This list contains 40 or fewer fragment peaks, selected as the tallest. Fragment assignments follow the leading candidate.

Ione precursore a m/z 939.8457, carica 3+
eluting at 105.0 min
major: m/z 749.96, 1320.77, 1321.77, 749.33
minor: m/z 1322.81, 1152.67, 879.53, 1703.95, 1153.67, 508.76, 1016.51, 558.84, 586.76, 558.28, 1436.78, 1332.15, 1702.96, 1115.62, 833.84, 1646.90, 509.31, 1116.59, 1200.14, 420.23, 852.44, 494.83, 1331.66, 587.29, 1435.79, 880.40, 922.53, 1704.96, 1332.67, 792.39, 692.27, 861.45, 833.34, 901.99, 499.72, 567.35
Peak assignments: 1152.67 = y12 | 1320.77 = y14 | 1435.79 = y15 | 1702.96 = y18 | 852.44 = y18^2 | 901.99 = y19^2 | 1200.14 = y25^2 | 420.23 = b1 | 567.35 = b2 | 792.39 = b5 | 879.53 = b6 | 1016.51 = b7 | 508.76 = b7^2 | 1115.62 = b8 | 558.28 = b8^2 | 586.76 = b9^2 | 749.33 = b12^2 | 833.84 = b14^2 | 861.45 = b6-H2O | 922.53 = b16-H2O^2 | 880.40 = b6 isotope | 1116.59 = b8 isotope | 1153.67 = y12 isotope | 1321.77 = y14 isotope
Candidate: [TMTpro]-DFPGASHVGPLDPAPVAEALAALAAR
P(correct): 0.90
Other possibilities: -
Mods: a TMTpro tag on the N-terminus
Formula: C121[13C]7H202N32[15N]2O37
Theoretical neutral mass: 2816.5146 Da
Precursor mass error: +0.2 ppm
Share of listed intensity explained: 63%
Bond coverage: 10 of 25
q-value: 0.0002
Species: Streptomyces formicae
Stretches of unproven order: P3-A5, P10-L11, P13-A14, P15-R26

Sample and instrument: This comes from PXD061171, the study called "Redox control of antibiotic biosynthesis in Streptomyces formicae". Sample species: Streptomyces formicae. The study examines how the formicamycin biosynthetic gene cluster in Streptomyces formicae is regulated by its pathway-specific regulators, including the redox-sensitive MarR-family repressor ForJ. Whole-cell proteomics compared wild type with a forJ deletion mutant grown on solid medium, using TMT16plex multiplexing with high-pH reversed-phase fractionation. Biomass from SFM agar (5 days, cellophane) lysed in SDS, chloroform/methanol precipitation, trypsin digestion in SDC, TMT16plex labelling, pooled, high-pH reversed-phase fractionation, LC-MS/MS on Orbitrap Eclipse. Recorded for this sample: material: whole-cell biomass; medium: SFM agar; time: 5 days growth. Proteolysis: trypsin. The spectra come from Orbitrap Eclipse, and fragmentation was by CID. Fragment masses are of low resolution, good to about 0.5 m/z.